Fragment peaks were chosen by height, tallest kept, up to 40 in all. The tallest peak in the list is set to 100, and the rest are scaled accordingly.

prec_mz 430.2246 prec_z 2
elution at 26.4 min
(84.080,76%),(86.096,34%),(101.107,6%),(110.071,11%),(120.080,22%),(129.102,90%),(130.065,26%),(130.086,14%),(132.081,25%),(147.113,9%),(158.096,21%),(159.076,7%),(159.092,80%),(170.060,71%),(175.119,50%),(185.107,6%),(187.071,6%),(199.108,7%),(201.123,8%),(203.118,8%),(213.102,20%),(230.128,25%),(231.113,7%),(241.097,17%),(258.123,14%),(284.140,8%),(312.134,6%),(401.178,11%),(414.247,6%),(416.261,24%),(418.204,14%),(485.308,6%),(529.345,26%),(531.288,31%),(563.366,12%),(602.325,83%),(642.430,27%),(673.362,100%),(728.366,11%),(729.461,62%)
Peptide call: WAAINER (99%)
Modifications: none
Calculated mass: 858.4348 Da
Cleavages seen: 5 of 6
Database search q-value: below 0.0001
Precursor neutral mass: 858.435 Da
Stretches of unproven order: N5-E6
Ion assignments: 175.12 is y1 | 418.20 is y3 | 531.29 is y4 | 602.33 is y5 | 673.36 is y6 | 258.12 is b2 | 401.18 is y3-NH3 | 230.13 is a2 | 86.10 is L/I immonium | 159.09 is W immonium
Likely co-fragmented peptide: KSLIGAIR (2+, m/z 429.28): 416.26 is y4 | 529.35 is y5 | 642.43 is y6 | 729.46 is y7

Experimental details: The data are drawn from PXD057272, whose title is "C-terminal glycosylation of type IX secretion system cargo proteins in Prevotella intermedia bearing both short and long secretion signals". Sample species: Prevotella intermedia ATCC 25611 = DSM 20706. Recorded for this sample: strain: ATCC 25611; medium: brain-heart infusion and tryptic soy broth with hemin, vitamin K and cysteine; time: 24 h growth. Proteins were cut into peptides with trypsin. Data were collected on Orbitrap Fusion Lumos.